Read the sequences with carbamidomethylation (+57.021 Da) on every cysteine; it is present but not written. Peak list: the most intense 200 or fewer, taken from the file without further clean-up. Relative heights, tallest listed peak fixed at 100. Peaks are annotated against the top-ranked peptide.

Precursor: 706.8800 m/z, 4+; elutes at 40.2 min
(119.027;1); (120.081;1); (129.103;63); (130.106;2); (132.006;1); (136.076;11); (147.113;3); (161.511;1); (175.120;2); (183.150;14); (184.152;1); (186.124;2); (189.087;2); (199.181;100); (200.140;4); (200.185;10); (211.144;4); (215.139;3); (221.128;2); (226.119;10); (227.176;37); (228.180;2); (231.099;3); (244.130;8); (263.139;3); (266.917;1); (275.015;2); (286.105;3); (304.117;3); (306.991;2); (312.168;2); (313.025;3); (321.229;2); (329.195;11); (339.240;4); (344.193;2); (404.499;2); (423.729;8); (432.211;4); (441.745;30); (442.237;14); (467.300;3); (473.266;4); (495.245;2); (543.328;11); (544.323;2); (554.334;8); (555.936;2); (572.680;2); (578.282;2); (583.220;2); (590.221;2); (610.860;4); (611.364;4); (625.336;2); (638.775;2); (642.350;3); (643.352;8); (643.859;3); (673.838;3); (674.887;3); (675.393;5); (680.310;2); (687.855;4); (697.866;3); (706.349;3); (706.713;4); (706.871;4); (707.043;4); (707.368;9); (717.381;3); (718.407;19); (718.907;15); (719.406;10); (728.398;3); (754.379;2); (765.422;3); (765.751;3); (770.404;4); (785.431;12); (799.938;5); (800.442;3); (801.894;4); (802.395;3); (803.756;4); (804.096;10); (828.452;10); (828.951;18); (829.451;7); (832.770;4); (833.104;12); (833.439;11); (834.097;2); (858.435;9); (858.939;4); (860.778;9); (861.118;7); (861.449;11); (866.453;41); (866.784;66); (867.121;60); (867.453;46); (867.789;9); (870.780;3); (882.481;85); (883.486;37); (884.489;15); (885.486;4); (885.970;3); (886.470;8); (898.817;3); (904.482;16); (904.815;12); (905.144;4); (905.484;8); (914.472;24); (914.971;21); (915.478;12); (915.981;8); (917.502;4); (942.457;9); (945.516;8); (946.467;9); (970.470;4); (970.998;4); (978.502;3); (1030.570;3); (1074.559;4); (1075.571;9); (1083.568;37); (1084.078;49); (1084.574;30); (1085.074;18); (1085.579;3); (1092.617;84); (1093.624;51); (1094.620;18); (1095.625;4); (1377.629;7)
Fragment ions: a2 at 199.181; y9 at 882.481; y11 at 1092.617; y11 M+1 at 1093.624; y22(2+) M+1 at 1084.078; b17(2+) at 866.453; b2 at 227.176; y9 M+1 at 883.486; y22(2+) at 1083.568; y22(2+) M+2 at 1084.574; y9(2+) at 441.745; y19(2+) at 914.472; y19(2+) M+1 at 914.971; y15(2+) at 718.407; y22(2+) M+3 at 1085.074; y11 M+2 at 1094.620; y17(2+) M+1 at 828.951; y15(2+) M+1 at 718.907; y9 M+2 at 884.489; internal PL-CO at 183.150; y19(2+) M+2 at 915.478; y25(3+) M+1 at 833.104; y8 at 785.431; imm Y at 136.076; y3 at 329.195; y5 at 543.328; y25(3+) M+2 at 833.439; y17(2+) at 828.452; y24(3+) M+1 at 804.096; a2 M+1 at 200.185; y15(2+) M+2 at 719.406; internal DK at 244.130; y19(2+) M+3 at 915.981; y18(2+) M+1 at 886.470; y17(2+) M+2 at 829.451; y16(2+) at 799.938; y14(2+) M+1 at 675.393; y22-H2O(2+) at 1074.559; y12(2+) M+1 at 611.364; internal KPL at 339.240; y11 M+3 at 1095.625; y25(3+) at 832.770; internal PL at 211.144; y12(2+) at 610.860; internal TSDK at 432.211; internal AK at 200.140; y24(3+) at 803.756; y9 M+3 at 885.486; y23(3+) M+1 at 765.751; internal TSD at 304.117; y23(3+) at 765.422; y7 at 728.398; y16(2+) M+1 at 800.442; internal LT at 215.139; y18(2+) at 885.970; y20(2+) at 978.502; internal TSD-H2O at 286.105; y14(2+) at 674.887; internal KPLQ at 467.300; b2 M+1 at 228.180; y3-NH3 at 312.168; internal SGAK at 344.193; y1 at 175.120; internal TS at 189.087; internal PL-CO M+1 at 184.152
Candidates, best first: {"LLTSDKPLQGDGYSGAKPIPGGQTIGPR via the M+1 peak": "90%"}
Share of listed intensity explained: 64% | Cleavages seen: 20 of 27 | Order taken from the database: P7-L8, G15-A16, P18-I19, G22-Q23, T24-I25, G26-P27

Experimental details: Biological source: Homo sapiens. The spectra were recorded with HCD fragmentation.